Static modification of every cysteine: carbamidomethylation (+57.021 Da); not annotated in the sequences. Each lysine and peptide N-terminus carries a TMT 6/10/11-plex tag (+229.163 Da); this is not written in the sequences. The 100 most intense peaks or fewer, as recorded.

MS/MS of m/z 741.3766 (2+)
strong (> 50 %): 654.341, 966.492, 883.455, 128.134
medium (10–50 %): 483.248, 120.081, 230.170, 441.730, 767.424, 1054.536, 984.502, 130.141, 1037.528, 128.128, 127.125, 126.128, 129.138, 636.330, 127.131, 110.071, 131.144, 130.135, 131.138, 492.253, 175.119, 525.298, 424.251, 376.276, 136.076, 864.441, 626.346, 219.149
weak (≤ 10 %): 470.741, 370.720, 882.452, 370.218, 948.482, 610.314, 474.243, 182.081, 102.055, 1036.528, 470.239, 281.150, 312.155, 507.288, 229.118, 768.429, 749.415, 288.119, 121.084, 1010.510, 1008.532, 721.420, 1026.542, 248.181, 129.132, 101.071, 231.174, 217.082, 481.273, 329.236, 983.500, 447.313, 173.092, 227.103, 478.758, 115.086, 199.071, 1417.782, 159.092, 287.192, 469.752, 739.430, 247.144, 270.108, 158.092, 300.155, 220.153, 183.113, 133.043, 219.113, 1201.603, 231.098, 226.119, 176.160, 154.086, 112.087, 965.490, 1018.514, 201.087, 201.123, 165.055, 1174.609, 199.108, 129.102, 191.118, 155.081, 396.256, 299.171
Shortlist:
* GHTEIDTAFVY - 99%
Elemental formula: C65[13C]4H101N14[15N]O21
Theoretical neutral mass: 1480.7401 Da
Explained intensity: 68%
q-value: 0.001
From protein: Aldo-keto reductase family 7 member A3 (AKR7A3, O95154)
Precursor neutral mass: 1480.739 Da
Identified fragments:
- 102.055: imm E
- 110.071: imm H
- 120.081: imm F
- 121.084: imm F iso1
- 126.128: reporter ion
- 127.125: reporter ion
- 127.131: reporter ion
- 128.128: reporter ion
- 128.134: reporter ion
- 129.132: reporter ion
- 129.138: reporter ion
- 130.135: reporter ion
- 130.141: reporter ion
- 131.138: reporter ion
- 131.144: reporter ion
- 136.076: imm Y
- 155.081: int TA-H2O
- 173.092: int TA
- 182.081: y(1)
- 191.118: int AF-CO
- 199.071: int DT-H2O
- 201.123: int ID-CO
- 217.082: int DT
- 219.113: int AF
- 219.149: int FV-CO
- 220.153: int FV-CO iso1
- 229.118: int ID
- 230.170: intact tag
- 231.098: int TE
- 231.174: intact tag iso1
- 247.144: int FV
- 270.108: int DTA-H2O
- 281.150: y(2)
- 287.192: b(1)
- 288.119: int DTA
- 396.256: a(2)
- 424.251: b(2)
- 441.730: b(6)++
- 483.248: b(7)-H2O++
- 492.253: b(7)++
- 507.288: b(3)-H2O
- 525.298: b(3)
- 626.346: a(4)
- 636.330: b(4)-H2O
- 654.341: b(4)
- 739.430: a(5)
- 749.415: b(5)-H2O
- 767.424: b(5)
- 768.429: b(5) iso1
- 864.441: b(6)-H2O
- 882.452: b(6)
- 965.490: b(7)-H2O
- 983.500: b(7)
- 1026.542: a(8)
- 1036.528: b(8)-H2O
- 1054.536: b(8)
- 1201.603: b(9)

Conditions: The sample is from Homo sapiens. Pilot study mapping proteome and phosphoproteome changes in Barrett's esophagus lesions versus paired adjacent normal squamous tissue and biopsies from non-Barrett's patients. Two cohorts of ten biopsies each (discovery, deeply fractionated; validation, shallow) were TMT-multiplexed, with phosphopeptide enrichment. The sample was digested using trypsin. Acquisition instrument: Q Exactive HF-X. Multiply charged fragments may be listed at their singly charged m/z, since the data were charge-deconvoluted.